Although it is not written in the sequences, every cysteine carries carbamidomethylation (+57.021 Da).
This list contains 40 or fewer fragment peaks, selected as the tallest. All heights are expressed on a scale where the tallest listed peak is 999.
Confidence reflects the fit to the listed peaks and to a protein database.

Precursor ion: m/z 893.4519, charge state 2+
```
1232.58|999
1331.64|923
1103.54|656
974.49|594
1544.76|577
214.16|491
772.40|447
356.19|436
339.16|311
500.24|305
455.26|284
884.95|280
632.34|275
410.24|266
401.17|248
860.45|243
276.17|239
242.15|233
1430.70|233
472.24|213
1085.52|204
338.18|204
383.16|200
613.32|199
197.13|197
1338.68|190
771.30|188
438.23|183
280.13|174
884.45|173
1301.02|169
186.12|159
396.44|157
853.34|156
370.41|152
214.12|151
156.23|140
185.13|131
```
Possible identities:
* QINVVEEGGEVVQETR - near certain, 99%
Elemental formula: C74H124N22O29; Error: -0.7 ppm; Share of listed intensity explained: 69%; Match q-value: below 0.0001; Protein: Aspartyl/glutamyl-tRNA(Asn/Gln) amidotransferase subunit B (gatB, O66766); Residues whose order the peaks leave open: Q1-I2, E10-V11, V12-E14, T15-R16
Interpreted peaks: 186.12 = internal NV-CO, 214.12 = internal NV, 214.16 = a2+, 242.15 = b2+, 276.17 = y2+, 338.18 = b3-H2O+, 339.16 = b3-NH3+, 356.19 = b3+, 438.23 = b4-NH3+, 455.26 = b4+, 632.34 = y5+, 860.45 = y7+, 884.45 = precursor-H2O++, 884.95 = precursor-NH3++, 974.49 = y9+, 1085.52 = y10-H2O+, 1103.54 = y10+, 1232.58 = y11+, 1331.64 = y12+, 1430.70 = y13+, 1544.76 = y14+

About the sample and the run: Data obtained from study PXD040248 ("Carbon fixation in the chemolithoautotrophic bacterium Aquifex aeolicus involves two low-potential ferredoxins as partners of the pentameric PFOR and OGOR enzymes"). The origin of the sample is Aquifex aeolicus. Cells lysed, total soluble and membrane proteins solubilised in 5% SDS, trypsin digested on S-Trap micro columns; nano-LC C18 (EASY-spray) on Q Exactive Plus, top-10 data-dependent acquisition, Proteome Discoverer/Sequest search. Experimental condition: strain: VF5; material: cells; medium: SME mineral medium with thiosulfate under H2/CO2; time: late exponential phase; extract: total protein extract (5% SDS), S-Trap digestion. The peptides come from proteins digested with trypsin. Dissociation method: HCD.